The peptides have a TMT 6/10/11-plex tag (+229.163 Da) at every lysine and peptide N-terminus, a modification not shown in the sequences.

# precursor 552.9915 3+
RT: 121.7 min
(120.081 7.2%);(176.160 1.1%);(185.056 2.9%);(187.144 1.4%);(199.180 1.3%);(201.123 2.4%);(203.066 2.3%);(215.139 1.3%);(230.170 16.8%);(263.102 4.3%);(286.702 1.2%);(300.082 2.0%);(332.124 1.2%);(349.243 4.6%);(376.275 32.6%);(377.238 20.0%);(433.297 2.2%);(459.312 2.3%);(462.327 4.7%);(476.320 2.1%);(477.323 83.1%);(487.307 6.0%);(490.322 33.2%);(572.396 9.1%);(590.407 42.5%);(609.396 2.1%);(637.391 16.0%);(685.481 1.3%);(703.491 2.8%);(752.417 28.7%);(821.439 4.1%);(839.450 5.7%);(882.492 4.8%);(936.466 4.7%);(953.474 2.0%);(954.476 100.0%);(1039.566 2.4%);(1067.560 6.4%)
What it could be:
* FIFDSDILTK (confidence 99%)
PTMs: only the fixed ones
Elemental formula: C73[13C]8H127N13[15N]2O21
Mass error: -0.8 ppm
Explained intensity: 95%
Bonds covered: 9 of 9
Protein: Nicotinamide-nucleotide adenylyltransferase (Nmnat, Q9VC03)
Location: 224-233
Protein's organism: Drosophila melanogaster
Observed mass: 1655.953 Da
Peak labels:
(120.081 7.2%) = immonium F;(176.160 1.1%) = ?;(185.056 2.9%) = internal DS-18;(187.144 1.4%) = internal LT-28;(199.180 1.3%) = ?;(201.123 2.4%) = ?;(203.066 2.3%) = internal DS;(215.139 1.3%) = internal LT;(230.170 16.8%) = tag ion;(263.102 4.3%) = internal FD;(286.702 1.2%) = y3-18(2+);(300.082 2.0%) = ?;(332.124 1.2%) = ?;(349.243 4.6%) = a1;(376.275 32.6%) = y1;(377.238 20.0%) = b1;(433.297 2.2%) = ?;(459.312 2.3%) = y2-18;(462.327 4.7%) = a2;(476.320 2.1%) = ?;(477.323 83.1%) = y2;(487.307 6.0%) = ?;(490.322 33.2%) = b2;(572.396 9.1%) = y3-18;(590.407 42.5%) = y3;(609.396 2.1%) = a3;(637.391 16.0%) = b3;(685.481 1.3%) = y4-18;(703.491 2.8%) = y4;(752.417 28.7%) = b4;(821.439 4.1%) = b5-18;(839.450 5.7%) = b5;(882.492 4.8%) = ?;(936.466 4.7%) = b6-18;(953.474 2.0%) = ?;(954.476 100.0%) = b6;(1039.566 2.4%) = a7;(1067.560 6.4%) = b7

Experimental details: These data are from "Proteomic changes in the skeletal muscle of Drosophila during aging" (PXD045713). The sample comes from Drosophila melanogaster. The study asks how the skeletal muscle proteome of Drosophila changes with age, as part of work on the ubiquitin-conjugating enzyme UBE2D/eff in proteostasis. Thoraces from young (1-week) and old (8-week) male w1118 flies (5 biological replicates each) were TMT-labelled, pooled and fractionated, so every run holds all samples. Sample details: run type: fraction series; strain: w1118; material: thorax (skeletal muscle), male; mixed conditions: age 1 week and 8 weeks; fraction: 9. Peptides were produced with trypsin as the protease. The measurements used Orbitrap Fusion as the mass spectrometer and HCD for fragmentation.